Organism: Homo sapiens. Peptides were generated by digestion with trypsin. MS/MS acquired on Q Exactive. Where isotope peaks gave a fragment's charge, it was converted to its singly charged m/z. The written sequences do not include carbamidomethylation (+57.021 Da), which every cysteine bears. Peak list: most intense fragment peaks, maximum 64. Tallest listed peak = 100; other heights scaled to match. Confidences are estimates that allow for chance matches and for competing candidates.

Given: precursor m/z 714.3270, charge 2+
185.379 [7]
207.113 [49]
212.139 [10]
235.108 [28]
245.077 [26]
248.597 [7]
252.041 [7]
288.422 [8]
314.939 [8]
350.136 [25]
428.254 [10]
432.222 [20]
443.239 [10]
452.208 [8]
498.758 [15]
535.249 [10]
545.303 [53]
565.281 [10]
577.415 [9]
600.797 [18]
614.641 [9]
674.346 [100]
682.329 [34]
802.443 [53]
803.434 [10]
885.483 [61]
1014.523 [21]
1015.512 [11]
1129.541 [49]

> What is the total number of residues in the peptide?
Residue count: 11.

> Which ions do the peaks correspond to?
432.222 → y3 +QER
545.303 → y4 +I
674.346 → y5 +E
802.443 → y6 +K
235.108 → b2 +YA
350.136 → b3 +D
885.483 → y7-CH4SO
1014.523 → y8-CH4SO
207.113 → a2
682.329 → p-CH4SO^2+
245.077 → DE internal

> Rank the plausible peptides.
YADEM(ox)KEIQER (0.99)